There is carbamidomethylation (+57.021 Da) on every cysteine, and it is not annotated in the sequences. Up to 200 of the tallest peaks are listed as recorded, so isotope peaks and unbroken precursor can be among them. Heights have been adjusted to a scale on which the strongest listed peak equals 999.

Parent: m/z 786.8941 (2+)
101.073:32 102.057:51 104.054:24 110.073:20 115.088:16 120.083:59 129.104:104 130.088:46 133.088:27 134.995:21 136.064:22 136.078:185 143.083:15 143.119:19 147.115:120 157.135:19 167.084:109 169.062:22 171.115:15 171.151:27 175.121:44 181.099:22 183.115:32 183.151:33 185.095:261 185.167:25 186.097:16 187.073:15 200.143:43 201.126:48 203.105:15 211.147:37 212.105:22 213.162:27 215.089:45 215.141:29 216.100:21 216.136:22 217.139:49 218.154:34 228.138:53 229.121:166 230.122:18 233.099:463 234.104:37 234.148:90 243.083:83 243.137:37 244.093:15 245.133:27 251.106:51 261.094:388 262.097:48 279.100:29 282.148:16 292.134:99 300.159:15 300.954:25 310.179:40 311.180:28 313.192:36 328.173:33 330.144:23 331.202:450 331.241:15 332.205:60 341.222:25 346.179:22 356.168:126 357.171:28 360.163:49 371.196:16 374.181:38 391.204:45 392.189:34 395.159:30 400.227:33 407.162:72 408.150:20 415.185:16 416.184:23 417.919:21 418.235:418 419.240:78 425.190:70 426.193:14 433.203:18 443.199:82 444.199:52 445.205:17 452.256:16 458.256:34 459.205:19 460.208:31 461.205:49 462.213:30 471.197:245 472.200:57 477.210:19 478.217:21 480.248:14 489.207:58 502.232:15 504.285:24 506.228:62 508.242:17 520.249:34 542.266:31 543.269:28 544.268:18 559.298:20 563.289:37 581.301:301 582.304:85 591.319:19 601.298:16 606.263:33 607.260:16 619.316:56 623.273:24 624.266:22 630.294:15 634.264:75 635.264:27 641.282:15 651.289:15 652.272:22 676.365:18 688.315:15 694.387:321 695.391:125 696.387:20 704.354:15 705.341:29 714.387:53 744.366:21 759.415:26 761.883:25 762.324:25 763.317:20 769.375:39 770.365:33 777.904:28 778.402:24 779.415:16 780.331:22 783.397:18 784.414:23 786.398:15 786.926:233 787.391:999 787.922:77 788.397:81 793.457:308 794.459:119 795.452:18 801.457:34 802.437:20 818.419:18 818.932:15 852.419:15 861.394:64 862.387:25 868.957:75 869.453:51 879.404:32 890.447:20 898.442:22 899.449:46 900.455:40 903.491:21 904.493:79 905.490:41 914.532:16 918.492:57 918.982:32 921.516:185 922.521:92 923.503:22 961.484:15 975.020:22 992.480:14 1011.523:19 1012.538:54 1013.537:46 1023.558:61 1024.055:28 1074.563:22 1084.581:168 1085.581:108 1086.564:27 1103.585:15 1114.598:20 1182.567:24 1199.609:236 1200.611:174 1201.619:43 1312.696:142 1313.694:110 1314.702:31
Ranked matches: {"EMLDYQVIYSPSK": 0.99}
Molecular formula: C71H109N15O23S | Stretches of unproven order: E1-M2
Interpreted peaks: 101.073 -> imm(Q), 102.057 -> a(1), 104.054 -> imm(M), 129.104 -> y(1)-H2O, 130.088 -> y(1)-NH3, 136.078 -> imm(Y), 147.115 -> y(1), 167.084 -> internal-SP-H2O, 185.095 -> internal-SP, 185.167 -> internal-VI-CO, 186.097 -> internal-SP iso1, 200.143 -> internal-QV-CO, 201.126 -> internal-LD-CO, 213.162 -> internal-VI, 216.136 -> y(2)-H2O, 217.139 -> internal-ML-CO, 228.138 -> internal-QV, 229.121 -> internal-LD, 230.122 -> internal-LD iso1, 233.099 -> a(2), 234.104 -> a(2) iso1, 234.148 -> y(2), 243.083 -> b(2)-H2O, 245.133 -> internal-ML, 251.106 -> internal-YS, 261.094 -> b(2), 262.097 -> b(2) iso1, 279.100 -> internal-DY, 292.134 -> internal-YQ, 313.192 -> y(3)-H2O, 331.202 -> y(3), 332.205 -> y(3) iso1, 341.222 -> internal-QVI, 356.168 -> b(3)-H2O, 357.171 -> b(3)-H2O iso1, 360.163 -> internal-MLD, 374.181 -> b(3), 391.204 -> internal-YQV, 392.189 -> internal-LDY, 400.227 -> y(4)-H2O, 407.162 -> internal-DYQ, 418.235 -> y(4), 419.240 -> y(4) iso1, 452.256 -> y(8)-H2O++, 471.197 -> b(4)-H2O, 472.200 -> b(4)-H2O iso1, 489.207 -> b(4), 504.285 -> internal-YQVI, 506.228 -> internal-DYQV, 520.249 -> internal-LDYQ, 563.289 -> y(5)-H2O, 581.301 -> y(5), 582.304 -> y(5) iso1, 634.264 -> b(5)-H2O, 635.264 -> b(5)-H2O iso1, 652.272 -> b(5), 694.387 -> y(6), 695.391 -> y(6) iso1, 762.324 -> b(6)-H2O, 780.331 -> b(6), 793.457 -> y(7), 794.459 -> y(7) iso1, 861.394 -> b(7)-H2O, 879.404 -> b(7), 904.493 -> y(8)-NH3, 905.490 -> y(8)-NH3 iso1, 921.516 -> y(8), 922.521 -> y(8) iso1, 1084.581 -> y(9), 1085.581 -> y(9) iso1, 1199.609 -> y(10), 1200.611 -> y(10) iso1, 1201.619 -> y(10) iso2, 1312.696 -> y(11), 1313.694 -> y(11) iso1, 1314.702 -> y(11) iso2

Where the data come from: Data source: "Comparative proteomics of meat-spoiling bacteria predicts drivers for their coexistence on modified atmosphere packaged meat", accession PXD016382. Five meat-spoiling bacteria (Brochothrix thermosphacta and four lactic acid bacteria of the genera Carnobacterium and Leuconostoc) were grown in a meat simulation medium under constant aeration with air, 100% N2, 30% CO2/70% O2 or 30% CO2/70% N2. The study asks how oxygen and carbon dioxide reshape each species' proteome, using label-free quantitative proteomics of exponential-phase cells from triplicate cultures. Recorded for this sample: material: bacterial cells; medium: meat simulation medium; time: exponential growth phase. enzyme=trypsin. Fragmentation by HCD; spectra measured on Q Exactive HF-X.